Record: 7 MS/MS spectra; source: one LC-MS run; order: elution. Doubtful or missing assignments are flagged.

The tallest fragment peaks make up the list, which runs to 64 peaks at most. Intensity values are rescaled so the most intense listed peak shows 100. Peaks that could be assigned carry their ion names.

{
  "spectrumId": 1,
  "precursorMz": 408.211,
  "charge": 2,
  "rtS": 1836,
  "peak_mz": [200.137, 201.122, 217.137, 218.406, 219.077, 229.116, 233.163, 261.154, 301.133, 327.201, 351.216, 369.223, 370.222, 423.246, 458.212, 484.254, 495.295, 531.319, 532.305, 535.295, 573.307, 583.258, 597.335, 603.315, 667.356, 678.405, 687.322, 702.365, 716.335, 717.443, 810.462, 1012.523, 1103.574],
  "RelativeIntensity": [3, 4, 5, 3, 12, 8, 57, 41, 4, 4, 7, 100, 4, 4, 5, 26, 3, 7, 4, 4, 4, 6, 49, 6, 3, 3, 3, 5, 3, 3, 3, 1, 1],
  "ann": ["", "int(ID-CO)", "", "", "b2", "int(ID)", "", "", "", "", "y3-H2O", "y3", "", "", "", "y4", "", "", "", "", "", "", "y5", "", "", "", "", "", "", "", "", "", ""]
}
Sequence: SMIDPPR (50%)
Observed mass: 814.407 Da

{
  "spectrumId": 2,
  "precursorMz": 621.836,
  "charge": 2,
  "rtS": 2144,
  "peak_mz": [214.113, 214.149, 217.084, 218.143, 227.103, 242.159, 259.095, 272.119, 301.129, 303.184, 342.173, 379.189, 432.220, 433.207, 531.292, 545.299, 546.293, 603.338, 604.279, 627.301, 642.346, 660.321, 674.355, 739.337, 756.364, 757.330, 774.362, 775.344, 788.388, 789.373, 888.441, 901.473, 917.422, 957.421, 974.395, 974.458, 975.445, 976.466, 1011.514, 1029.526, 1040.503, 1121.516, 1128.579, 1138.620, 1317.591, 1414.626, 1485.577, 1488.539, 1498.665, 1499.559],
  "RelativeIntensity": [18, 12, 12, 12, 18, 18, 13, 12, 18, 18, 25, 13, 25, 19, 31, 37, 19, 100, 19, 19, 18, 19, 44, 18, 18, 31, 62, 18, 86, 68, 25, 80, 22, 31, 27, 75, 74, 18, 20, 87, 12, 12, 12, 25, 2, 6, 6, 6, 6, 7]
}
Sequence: unknown
Observed mass: 1241.657 Da

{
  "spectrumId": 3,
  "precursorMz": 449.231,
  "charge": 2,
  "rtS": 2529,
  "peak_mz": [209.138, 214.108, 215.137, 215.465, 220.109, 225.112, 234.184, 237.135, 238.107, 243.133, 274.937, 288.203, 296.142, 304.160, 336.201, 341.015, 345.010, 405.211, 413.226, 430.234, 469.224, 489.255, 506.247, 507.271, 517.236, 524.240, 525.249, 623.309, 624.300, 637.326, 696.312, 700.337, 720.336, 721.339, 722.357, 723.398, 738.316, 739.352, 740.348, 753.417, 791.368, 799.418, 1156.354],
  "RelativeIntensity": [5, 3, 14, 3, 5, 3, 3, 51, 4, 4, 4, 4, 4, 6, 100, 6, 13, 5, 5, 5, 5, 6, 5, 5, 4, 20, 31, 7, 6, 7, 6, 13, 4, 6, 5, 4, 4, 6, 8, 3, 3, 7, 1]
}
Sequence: not identified
Observed mass: 896.447 Da

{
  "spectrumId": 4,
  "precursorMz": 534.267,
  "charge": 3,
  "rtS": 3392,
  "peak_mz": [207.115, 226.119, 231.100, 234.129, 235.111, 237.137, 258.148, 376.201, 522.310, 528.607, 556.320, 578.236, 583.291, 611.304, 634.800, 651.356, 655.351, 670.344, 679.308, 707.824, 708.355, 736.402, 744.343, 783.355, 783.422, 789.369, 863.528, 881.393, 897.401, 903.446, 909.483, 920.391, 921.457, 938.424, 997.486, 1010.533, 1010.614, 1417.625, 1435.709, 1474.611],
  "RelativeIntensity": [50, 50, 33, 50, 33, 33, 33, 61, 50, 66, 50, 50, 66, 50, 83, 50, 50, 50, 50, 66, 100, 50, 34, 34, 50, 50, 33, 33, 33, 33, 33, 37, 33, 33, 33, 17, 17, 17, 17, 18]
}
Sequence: no peptide assigned
Observed mass: 1599.779 Da

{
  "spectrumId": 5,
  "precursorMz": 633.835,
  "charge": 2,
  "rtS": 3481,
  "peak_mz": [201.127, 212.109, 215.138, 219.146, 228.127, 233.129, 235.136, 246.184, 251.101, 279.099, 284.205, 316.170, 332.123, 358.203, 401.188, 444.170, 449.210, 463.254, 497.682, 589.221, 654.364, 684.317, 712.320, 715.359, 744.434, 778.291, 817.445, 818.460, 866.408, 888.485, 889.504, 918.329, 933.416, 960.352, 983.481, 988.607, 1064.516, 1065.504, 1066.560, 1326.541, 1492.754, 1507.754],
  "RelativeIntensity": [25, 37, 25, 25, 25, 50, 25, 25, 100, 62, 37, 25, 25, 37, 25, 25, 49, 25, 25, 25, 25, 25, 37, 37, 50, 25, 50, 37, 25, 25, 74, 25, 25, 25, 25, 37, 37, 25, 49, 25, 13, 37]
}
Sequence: no peptide assigned
Observed mass: 1265.655 Da

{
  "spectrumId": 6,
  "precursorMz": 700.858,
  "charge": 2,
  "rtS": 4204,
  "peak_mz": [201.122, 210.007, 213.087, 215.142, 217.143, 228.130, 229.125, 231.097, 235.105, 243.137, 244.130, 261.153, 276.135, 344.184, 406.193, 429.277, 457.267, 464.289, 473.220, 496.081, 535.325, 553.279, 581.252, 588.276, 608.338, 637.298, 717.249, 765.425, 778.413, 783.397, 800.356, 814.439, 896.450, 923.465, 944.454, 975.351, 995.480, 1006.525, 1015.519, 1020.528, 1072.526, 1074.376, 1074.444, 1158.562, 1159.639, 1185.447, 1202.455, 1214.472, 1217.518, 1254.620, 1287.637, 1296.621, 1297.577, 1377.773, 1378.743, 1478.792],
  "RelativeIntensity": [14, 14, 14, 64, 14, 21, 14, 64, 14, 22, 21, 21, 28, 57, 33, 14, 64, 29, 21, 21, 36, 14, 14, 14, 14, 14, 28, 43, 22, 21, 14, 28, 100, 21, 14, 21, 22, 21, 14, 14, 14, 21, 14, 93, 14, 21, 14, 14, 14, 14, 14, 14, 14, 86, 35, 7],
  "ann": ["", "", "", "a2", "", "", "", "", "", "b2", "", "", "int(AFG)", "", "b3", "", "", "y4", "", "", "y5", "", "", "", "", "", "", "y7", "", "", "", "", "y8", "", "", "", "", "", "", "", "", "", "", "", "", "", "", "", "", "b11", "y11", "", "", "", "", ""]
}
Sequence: LEYVMTEAFGLK (95%)
Observed mass: 1399.701 Da

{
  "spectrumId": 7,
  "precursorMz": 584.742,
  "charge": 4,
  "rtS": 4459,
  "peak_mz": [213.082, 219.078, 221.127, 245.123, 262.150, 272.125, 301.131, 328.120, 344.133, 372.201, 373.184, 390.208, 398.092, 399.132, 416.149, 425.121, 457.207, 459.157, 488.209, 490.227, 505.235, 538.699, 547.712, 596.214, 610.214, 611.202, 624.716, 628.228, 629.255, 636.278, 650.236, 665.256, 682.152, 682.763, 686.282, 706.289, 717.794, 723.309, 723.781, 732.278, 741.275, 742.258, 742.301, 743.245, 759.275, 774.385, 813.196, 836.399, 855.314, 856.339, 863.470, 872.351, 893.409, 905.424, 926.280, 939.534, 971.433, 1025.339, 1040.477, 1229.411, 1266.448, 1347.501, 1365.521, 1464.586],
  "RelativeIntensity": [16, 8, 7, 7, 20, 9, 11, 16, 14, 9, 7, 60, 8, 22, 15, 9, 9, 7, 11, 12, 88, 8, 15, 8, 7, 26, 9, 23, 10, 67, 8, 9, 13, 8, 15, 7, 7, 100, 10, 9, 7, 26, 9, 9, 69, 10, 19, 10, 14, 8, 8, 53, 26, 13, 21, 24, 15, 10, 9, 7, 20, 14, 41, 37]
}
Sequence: no reliable match
Observed mass: 2334.939 Da

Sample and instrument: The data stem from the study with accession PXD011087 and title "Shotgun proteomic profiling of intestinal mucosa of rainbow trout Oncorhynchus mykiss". Sample organism: Oncorhynchus mykiss. Sample details: material: posterior intestinal mucosa; treatment: Yersinia ruckeri biotype 2 (A7959-11) bath exposure; time: 3 days post exposure; extract: FASP tryptic digest. Protease: trypsin. The peptides were measured on TripleTOF 5600.